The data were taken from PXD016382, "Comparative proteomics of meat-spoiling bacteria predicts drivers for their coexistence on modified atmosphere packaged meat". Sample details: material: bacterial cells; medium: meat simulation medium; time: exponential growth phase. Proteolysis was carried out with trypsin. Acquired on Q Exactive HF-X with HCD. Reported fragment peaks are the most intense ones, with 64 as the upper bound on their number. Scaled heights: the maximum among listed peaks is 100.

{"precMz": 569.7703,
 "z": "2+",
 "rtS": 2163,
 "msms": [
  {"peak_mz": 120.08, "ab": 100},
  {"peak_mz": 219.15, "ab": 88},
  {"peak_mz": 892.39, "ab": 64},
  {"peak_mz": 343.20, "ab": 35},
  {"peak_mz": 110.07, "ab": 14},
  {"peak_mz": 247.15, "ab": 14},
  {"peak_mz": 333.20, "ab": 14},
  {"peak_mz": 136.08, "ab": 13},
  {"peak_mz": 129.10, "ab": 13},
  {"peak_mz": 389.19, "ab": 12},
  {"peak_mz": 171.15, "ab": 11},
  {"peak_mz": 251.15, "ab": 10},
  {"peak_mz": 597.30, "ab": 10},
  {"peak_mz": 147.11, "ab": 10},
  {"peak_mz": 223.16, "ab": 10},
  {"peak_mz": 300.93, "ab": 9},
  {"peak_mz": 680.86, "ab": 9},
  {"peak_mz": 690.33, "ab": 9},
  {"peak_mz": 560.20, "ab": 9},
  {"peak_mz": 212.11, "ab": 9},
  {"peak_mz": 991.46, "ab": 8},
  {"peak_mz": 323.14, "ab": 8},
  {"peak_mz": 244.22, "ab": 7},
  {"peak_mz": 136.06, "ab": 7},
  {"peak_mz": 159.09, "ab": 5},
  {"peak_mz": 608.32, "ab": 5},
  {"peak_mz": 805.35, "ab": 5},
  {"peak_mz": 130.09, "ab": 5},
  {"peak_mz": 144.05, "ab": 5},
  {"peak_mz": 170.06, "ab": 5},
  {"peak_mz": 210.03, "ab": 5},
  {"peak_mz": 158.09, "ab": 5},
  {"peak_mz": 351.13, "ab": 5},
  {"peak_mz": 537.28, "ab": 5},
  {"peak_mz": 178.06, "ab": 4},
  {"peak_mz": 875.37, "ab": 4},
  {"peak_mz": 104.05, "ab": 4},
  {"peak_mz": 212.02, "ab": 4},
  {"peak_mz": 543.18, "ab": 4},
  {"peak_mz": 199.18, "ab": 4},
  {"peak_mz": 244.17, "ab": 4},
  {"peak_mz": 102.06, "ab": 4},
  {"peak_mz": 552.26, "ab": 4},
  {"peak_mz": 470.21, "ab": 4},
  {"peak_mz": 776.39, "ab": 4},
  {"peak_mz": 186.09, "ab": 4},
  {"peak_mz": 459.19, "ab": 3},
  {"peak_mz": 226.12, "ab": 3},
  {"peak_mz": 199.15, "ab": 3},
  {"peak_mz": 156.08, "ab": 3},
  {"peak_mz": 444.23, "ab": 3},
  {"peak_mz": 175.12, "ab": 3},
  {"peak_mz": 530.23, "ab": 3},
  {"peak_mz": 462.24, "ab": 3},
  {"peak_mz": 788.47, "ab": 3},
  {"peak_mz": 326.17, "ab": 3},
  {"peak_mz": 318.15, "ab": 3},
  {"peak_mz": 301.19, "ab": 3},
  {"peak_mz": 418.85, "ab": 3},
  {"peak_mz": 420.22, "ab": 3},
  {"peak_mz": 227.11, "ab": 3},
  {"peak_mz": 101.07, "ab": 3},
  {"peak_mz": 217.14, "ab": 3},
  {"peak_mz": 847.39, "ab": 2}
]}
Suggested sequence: FVSDNNEWK, probability 0.99
Mods: none; Formula: C51H71N13O17; Calculated mass: 1137.5091 Da; Precursor error: +14.9 ppm; Explained intensity: 54%; Bonds covered: 7 of 8; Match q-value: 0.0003; Taxon: Brochothrix thermosphacta; Observed mass: 1137.526 Da
Marked peaks: imm. E 102.06, imm. F 120.08, y1-H2O 129.10, y1-NH3 130.09, y1 147.11, imm. W 159.09, a2 219.15, b2 247.15, y2 333.20, y3-H2O 444.23, y3 462.24, y5 690.33, y6 805.35, y7-NH3 875.37, y7 892.39, y8 991.46